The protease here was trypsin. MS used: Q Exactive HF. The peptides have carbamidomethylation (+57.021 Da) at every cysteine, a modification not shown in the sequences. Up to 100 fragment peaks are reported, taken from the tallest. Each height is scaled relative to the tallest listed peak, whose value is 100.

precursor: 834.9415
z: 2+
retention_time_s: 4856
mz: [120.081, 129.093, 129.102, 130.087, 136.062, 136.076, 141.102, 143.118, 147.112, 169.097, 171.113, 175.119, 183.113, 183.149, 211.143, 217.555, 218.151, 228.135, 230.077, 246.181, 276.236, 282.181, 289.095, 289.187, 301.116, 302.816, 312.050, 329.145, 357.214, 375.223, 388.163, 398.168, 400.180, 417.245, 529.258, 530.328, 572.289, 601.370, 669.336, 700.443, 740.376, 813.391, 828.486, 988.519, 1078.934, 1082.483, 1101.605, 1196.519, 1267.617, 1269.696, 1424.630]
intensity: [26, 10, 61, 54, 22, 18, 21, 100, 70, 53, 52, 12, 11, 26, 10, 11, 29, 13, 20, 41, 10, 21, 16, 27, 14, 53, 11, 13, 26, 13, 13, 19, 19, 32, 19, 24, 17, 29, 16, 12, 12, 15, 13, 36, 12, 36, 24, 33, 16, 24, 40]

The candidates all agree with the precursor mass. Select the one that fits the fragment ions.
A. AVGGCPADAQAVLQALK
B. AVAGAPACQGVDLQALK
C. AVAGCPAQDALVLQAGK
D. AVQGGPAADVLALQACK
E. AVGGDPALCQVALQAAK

E - AVGGDPALCQVALQAAK.

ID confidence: 99%
What each peak is: y(1)-H2O at 129.102; y(1)-NH3 at 130.087; PA-CO internal at 141.102; a(2) at 143.118; y(1) at 147.112; PA internal at 169.097; b(2) at 171.113; y(2) at 218.151; b(3) at 228.135; GGD internal at 230.077; PAL internal at 282.181; CQ internal at 289.095; y(3) at 289.187; VGGD internal at 329.145; CQV internal at 388.163; b(5) at 400.180; y(4) at 417.245; y(5) at 530.328; y(6) at 601.370; PALCQV internal at 669.336; y(7) at 700.443; y(8) at 828.486; y(9) at 988.519; y(10) at 1101.605; y(12) at 1269.696